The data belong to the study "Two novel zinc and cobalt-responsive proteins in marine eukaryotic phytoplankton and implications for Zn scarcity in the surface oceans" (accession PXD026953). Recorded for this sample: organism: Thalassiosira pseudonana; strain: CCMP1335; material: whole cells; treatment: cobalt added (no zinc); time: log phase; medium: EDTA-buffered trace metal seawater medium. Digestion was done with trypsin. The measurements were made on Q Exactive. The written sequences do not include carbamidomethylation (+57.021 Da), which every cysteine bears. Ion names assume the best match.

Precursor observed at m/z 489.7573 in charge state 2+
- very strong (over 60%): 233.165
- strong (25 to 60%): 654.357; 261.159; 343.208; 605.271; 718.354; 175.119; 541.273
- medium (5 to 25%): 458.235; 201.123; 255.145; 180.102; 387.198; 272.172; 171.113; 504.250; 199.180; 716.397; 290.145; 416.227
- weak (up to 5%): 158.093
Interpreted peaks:
233.165,a2
654.357,y6-CH4SO
261.159,b2
343.208,y3
605.271,y5
718.354,y6
175.119,y1
541.273,y5-CH4SO
458.235,y4
255.145,y2-NH3
272.172,y2
416.227,y7(2+)
158.093,y1-NH3
Candidate peptides:
1. FLIM(ox)DAPR [99%]
Formula: C44H71N11O12S
Error: -0.4 ppm
Share of listed intensity explained: 86%
Bond coverage: 7 of 7